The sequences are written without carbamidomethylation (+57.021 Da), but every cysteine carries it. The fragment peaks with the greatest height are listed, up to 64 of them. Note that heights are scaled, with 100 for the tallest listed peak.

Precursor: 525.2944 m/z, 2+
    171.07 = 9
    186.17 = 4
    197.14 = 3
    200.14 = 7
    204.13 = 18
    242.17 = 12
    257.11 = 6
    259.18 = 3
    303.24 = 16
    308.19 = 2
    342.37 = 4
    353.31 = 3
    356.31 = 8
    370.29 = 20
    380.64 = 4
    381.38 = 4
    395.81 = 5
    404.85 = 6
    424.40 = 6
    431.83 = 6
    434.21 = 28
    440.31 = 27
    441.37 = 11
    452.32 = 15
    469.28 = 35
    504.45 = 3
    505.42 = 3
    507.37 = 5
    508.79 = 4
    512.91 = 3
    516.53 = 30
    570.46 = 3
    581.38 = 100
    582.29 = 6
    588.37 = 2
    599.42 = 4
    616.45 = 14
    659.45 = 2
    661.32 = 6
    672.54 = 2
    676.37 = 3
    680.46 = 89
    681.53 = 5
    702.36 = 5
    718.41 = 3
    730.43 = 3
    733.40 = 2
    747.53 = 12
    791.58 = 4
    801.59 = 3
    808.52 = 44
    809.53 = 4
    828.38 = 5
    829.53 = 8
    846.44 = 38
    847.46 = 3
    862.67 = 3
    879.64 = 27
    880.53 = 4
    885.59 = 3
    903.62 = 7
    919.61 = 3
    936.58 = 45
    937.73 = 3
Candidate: LGAQVFMVGK
How sure: 99%
Modified residues: none
Monoisotopic mass: 1048.5739 Da
Precursor mass error: +0.3 ppm
Intensity explained: 83%
From protein: Ribokinase (rbsK, P36945)
Position in protein: 51-60
Precursor neutral mass: 1048.574 Da
Order taken from the database: none
Annotation:
    171.07 = 9 = b2
    186.17 = 4 = y2-H2O
    197.14 = 3 = ?
    200.14 = 7 = ?
    204.13 = 18 = y2
    242.17 = 12 = b3
    257.11 = 6 = ?
    259.18 = 3 = ?
    303.24 = 16 = y3
    308.19 = 2 = ?
    342.37 = 4 = a4
    353.31 = 3 = b4-NH3
    356.31 = 8 = ?
    370.29 = 20 = b4
    380.64 = 4 = ?
    381.38 = 4 = ?
    395.81 = 5 = ?
    404.85 = 6 = ?
    424.40 = 6 = ?
    431.83 = 6 = ?
    434.21 = 28 = y4
    440.31 = 27 = y8++
    441.37 = 11 = ?
    452.32 = 15 = b5-NH3
    469.28 = 35 = b5
    504.45 = 3 = ?
    505.42 = 3 = ?
    507.37 = 5 = ?
    508.79 = 4 = ?
    512.91 = 3 = ?
    516.53 = 30 = parent-H2O++
    570.46 = 3 = ?
    581.38 = 100 = y5
    582.29 = 6 = y5 iso1
    588.37 = 2 = ?
    599.42 = 4 = b6-NH3
    616.45 = 14 = b6
    659.45 = 2 = ?
    661.32 = 6 = ?
    672.54 = 2 = ?
    676.37 = 3 = ?
    680.46 = 89 = y6
    681.53 = 5 = y6 iso1
    702.36 = 5 = ?
    718.41 = 3 = ?
    730.43 = 3 = b7-NH3
    733.40 = 2 = ?
    747.53 = 12 = b7
    791.58 = 4 = y7-NH3
    801.59 = 3 = ?
    808.52 = 44 = y7
    809.53 = 4 = y7 iso1
    828.38 = 5 = ?
    829.53 = 8 = b8-NH3
    846.44 = 38 = b8
    847.46 = 3 = b8 iso1
    862.67 = 3 = ?
    879.64 = 27 = y8
    880.53 = 4 = y8 iso1
    885.59 = 3 = b9-H2O
    903.62 = 7 = b9
    919.61 = 3 = y9-NH3
    936.58 = 45 = y9
    937.73 = 3 = y9 iso1

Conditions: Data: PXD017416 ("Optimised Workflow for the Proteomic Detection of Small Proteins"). The sample material stems from Bacillus subtilis subsp. subtilis str. 168. Proteolytic enzyme: trypsin. Frag. method: CID. Fragment m/z values are accurate only to about 0.5.